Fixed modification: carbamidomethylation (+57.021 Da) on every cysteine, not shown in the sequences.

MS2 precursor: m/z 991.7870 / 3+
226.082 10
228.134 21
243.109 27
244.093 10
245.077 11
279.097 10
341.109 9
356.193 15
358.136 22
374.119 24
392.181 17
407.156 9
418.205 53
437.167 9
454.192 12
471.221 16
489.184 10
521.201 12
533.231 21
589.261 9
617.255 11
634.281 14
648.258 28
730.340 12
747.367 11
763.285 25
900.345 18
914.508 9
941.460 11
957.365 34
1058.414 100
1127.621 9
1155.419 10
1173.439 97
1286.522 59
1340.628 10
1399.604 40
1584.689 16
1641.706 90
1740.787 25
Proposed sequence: INQDYLLDEEVGGQLIDTGHDDDNRE (confident, 99%)
Elemental formula: C123H189N35O51
Monoisotopic mass: 2972.3272 Da
Precursor mass error: +4.0 ppm
Matched intensity: 91%
Cleavages seen: 18 of 25
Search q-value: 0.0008
Organism: Schistosoma mansoni
Termini: one end was not made by the enzyme
Fragment ions: 1058.414 y9; 1173.439 y10; 1641.706 y15; 1286.522 y11; 418.205 y3; 1399.604 y12; 957.365 y8; 648.258 y5; 243.109 int. NQ; 763.285 y6; 1740.787 y16; 374.119 int. DEE; 358.136 int. NQD; 533.231 y4; 228.134 b2; 900.345 y7; 392.181 int. DYL; 1584.689 y14; 471.221 b4; 356.193 b3; 634.281 b5; 454.192 b4-NH3; 730.340 b6-NH3; 521.201 y9-NH3^2; 245.077 int. DE; 617.255 b5-NH3; 747.367 b6; 244.093 int. QD; 1155.419 y10-H2O; 279.097 int. DY; 407.156 int. QDY

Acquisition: Organism of origin: Schistosoma mansoni. Experimental condition: material: esophageal fragment; time: adult, 45 days after mouse infection. Peptides were produced with trypsin as the protease.